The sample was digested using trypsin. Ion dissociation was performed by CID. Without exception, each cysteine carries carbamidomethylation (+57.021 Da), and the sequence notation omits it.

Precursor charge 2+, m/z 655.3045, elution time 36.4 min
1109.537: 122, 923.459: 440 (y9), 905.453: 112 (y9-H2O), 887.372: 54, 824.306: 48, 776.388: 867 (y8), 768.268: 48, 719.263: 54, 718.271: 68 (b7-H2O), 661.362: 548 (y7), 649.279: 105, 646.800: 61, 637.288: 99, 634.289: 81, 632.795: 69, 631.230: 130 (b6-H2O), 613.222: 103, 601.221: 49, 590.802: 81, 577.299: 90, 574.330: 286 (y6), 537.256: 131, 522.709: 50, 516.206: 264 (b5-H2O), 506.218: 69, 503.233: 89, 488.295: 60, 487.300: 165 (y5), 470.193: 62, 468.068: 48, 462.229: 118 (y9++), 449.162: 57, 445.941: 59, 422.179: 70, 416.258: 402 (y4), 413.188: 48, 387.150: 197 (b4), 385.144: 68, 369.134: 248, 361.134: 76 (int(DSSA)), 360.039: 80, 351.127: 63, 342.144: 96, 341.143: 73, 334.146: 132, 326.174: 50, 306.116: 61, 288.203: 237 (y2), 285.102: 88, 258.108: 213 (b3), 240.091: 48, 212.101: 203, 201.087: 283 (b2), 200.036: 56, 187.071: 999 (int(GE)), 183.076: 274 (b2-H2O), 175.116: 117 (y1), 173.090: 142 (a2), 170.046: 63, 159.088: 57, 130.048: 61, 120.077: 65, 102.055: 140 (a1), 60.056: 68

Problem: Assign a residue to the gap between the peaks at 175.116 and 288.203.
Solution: Gap: 113.087 | Match: leucine or isoleucine (L/I) | Residue mass: 113.084

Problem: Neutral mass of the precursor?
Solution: It is 1308.594 Da, since (m/z − 1.00728) × 2 gives that value.

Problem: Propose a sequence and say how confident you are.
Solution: EAGEFDSSAGAIR, almost certain, 99%

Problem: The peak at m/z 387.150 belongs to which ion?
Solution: At m/z 387.150 the ion is b4, which denotes the first 4 residues (EAGE), charge 1+.

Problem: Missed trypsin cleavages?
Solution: Zero missed sites.

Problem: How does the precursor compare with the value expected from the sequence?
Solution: The expected m/z is 655.3046, making the error -0.1 ppm.

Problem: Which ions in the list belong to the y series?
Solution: y1, y2, y4, y5, y6, y7, y8 and y9.